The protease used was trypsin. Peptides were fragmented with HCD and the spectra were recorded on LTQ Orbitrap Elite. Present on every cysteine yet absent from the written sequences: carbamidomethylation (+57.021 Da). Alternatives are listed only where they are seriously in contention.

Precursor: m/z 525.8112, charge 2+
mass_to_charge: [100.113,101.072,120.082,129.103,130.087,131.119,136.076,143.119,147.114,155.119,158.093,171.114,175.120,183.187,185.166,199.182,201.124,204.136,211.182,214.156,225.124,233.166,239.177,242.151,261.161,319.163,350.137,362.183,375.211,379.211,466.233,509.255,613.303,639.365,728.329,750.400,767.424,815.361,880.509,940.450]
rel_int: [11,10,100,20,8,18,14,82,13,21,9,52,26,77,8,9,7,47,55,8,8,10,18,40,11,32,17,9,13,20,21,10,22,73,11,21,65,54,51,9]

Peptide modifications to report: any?
No modification to report.

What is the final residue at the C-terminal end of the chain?
Arginine, i.e. R.

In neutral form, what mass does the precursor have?
First m/z − 1.00728, then × 2: 1049.608 Da.

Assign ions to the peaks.
immonium Q at 101.072, immonium F at 120.082, a2 at 143.119, y1-NH3 at 158.093, b2 at 171.114, y1 at 175.120, internal IQ-CO at 214.156, internal LF-CO at 233.166, internal IQ at 242.151, internal LF at 261.161, y3-NH3 at 362.183, y3 at 379.211, y4-NH3 at 509.255, y5 at 639.365, y6-NH3 at 750.400, y6 at 767.424, y7 at 880.509

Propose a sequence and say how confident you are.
{"AVIQLFGFR": 0.99}

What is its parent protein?
Squalene synthase ERG9 (ERG9, A0A1D8PI71), residues 16 to 24.

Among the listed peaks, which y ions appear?
y1, y3, y5, y6 and y7.

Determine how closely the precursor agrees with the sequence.
theoretical_mz=525.8084; error=+5.4 ppm.